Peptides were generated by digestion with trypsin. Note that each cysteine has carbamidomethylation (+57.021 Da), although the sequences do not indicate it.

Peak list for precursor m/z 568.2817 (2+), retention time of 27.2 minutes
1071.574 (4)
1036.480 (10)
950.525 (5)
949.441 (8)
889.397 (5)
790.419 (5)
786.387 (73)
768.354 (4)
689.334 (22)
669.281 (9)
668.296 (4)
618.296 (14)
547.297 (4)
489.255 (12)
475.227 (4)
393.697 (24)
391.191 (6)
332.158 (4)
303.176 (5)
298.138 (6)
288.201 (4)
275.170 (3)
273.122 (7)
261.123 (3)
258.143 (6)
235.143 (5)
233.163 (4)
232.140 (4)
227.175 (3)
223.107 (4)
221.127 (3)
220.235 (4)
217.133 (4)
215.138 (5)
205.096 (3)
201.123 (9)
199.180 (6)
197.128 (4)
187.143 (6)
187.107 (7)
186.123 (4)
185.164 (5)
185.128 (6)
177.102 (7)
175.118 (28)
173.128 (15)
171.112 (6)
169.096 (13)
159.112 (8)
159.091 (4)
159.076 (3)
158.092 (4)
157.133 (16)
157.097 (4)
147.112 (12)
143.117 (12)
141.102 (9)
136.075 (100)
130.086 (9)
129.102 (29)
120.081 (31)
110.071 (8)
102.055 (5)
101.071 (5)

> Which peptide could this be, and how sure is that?
1. VSYPAEWAGR: 99%

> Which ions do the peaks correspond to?
imm E	102.055
imm Y	136.075
y1-NH3+	158.092
imm W	159.091
a2+	159.112
b2-H2O+	169.096
y1+	175.118
b2+	187.107
y2+	232.140
int(YP)	261.123
int(PAE)	298.138
y3+	303.176
b3-H2O+	332.158
y7++	393.697
y8++	475.227
y4+	489.255
y5+	618.296
y6+	689.334
y7+	786.387
y8+	949.441
y9+	1036.480

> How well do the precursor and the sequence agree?
Theoretical m/z 568.2802; mass error +2.7 ppm.

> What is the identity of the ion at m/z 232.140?
The annotation at m/z 232.140 is y2+, which stands for the last 2 residues (GR), charge 1+.

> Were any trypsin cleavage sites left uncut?
Missed cleavages: none.